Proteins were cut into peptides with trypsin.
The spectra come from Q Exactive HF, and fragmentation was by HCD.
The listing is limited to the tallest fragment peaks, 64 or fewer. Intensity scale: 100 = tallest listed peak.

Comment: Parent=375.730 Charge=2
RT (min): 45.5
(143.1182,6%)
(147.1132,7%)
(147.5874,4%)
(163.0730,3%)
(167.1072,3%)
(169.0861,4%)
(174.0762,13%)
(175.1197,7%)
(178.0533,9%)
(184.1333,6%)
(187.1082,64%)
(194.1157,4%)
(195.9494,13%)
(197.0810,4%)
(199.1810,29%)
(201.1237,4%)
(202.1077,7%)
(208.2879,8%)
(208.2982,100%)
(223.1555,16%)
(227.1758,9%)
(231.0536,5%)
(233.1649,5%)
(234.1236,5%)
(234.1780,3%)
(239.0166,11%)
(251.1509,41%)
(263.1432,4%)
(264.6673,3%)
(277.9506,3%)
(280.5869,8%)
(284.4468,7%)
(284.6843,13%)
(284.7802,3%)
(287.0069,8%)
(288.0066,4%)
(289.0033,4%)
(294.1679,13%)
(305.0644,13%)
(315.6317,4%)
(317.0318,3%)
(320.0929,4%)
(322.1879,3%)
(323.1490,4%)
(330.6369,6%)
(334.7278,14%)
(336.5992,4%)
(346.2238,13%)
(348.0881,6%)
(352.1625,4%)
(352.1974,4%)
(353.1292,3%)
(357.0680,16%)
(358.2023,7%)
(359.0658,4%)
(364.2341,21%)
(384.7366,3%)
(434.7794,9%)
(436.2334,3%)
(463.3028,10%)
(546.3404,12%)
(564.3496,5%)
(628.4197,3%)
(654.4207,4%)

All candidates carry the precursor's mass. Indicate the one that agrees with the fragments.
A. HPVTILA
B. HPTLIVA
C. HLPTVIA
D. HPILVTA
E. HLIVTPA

HLIVTPA, choice E.

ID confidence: fairly high
Matched peaks:
187.1082,y2
223.1555,a2
251.1509,b2
346.2238,b3-H2O
364.2341,b3
463.3028,b4
546.3404,b5-H2O
564.3496,b5